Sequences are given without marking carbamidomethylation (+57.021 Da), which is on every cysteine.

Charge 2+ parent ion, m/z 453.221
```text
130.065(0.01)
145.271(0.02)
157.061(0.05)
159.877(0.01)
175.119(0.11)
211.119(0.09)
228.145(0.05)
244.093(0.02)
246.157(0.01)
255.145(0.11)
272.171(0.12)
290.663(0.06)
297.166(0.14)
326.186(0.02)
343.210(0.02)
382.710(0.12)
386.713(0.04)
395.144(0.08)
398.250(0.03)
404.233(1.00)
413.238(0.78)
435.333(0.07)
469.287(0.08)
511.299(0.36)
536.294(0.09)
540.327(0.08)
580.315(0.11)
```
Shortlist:
1. ARS[Phospho]PAAPR (0.99)
Mods: phosphorylation on S3 | Explained intensity: 64% | Protein match: GAS2-like protein 1 (GAS2L1, Q99501) | Location: 477-484 | Protein's organism: Homo sapiens | Order not shown by the fragments: A1-R2, P4-A5
Interpreted peaks: 404.233 (precursor-H3PO4++), 511.299 (y5), 297.166 (b3-H3PO4), 272.171 (y2), 580.315 (y6-H3PO4), 175.119 (y1), 255.145 (y2-NH3), 536.294 (b6-H3PO4), 211.119 (b2-NH3), 395.144 (b3), 290.663 (y6-H3PO4++), 228.145 (b2), 326.186 (y3-NH3), 343.210 (y3)

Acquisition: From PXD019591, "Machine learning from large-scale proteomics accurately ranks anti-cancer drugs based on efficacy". Sampled organism(s): Homo sapiens. Experimental condition: material: cancer cell line. Cleaved with trypsin. Instrument of acquisition: Q Exactive Plus.